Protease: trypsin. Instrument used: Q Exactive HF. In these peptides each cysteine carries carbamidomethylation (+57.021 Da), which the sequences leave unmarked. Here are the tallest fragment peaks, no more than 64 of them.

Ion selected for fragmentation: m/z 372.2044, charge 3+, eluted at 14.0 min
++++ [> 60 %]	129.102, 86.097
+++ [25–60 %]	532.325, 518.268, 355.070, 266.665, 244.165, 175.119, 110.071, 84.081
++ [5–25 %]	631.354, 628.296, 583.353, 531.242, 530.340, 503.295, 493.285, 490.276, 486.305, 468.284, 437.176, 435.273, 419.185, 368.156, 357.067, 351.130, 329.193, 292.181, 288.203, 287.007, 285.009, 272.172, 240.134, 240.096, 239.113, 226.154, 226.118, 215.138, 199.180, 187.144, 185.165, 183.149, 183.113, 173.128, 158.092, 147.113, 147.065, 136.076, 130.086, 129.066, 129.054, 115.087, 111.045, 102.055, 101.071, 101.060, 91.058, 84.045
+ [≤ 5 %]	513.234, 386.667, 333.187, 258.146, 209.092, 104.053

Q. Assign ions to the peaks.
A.
175.119 y1
288.203 y2
435.273 y3
532.325 y4
266.665 y4^2+
239.113 b2
158.092 y1-17
437.176 b4-18
486.305 internal KPFI
84.045 imm. E-18
84.081 imm. K-17
86.097 imm. L/I
102.055 imm. E
110.071 imm. H

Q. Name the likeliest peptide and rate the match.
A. HTSEKPFIR (99%)